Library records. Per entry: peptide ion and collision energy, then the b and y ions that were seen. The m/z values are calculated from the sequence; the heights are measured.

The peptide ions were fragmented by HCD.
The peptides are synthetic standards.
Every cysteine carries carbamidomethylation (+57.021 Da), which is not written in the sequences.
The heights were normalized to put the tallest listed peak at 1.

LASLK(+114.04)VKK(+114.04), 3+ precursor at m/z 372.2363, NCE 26
131.081 [0.100] = y1++
185.128 [1.000] = b2
244.663 [0.020] = y3++
261.156 [0.450] = y1
272.160 [0.160] = b3
365.732 [0.290] = y4++
385.245 [0.050] = b4
389.251 [0.470] = y2
422.274 [0.480] = y5++
465.790 [0.510] = y6++
488.319 [0.880] = y3
501.309 [0.540] = y7++
627.382 [0.040] = b5
726.451 [0.040] = b6
730.457 [0.970] = y4
843.541 [0.140] = y5

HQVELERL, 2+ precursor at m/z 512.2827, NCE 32
132.102 [0.100] = y1
266.125 [0.440] = b2
288.203 [0.100] = y2
365.193 [0.060] = b3
417.246 [0.070] = y3
443.753 [0.020] = y7++
446.735 [0.060] = b7++
494.236 [0.050] = b4
530.330 [0.150] = y4
607.320 [0.030] = b5
659.372 [0.280] = y5
736.362 [0.020] = b6
758.441 [1.000] = y6
886.499 [0.790] = y7

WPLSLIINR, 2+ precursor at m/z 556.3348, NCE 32
175.119 [0.060] = y1
284.139 [0.110] = b2
289.162 [0.050] = y2
397.223 [0.150] = b3
402.246 [0.210] = y3
463.295 [0.360] = y8++
484.255 [0.020] = b4
515.330 [0.330] = y4
628.414 [0.230] = y5
715.446 [1.000] = y6
828.530 [0.640] = y7
925.583 [0.840] = y8

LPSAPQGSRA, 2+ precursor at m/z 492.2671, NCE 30
211.144 [0.110] = b2
298.176 [0.070] = b3
308.164 [0.230] = y6++
333.188 [0.020] = y3
343.683 [0.050] = y7++
369.213 [0.080] = b4
390.210 [0.030] = y4
435.725 [1.000] = y9++
518.268 [0.030] = y5
615.321 [0.660] = y6
686.358 [0.140] = y7
773.390 [0.460] = y8
870.443 [0.140] = y9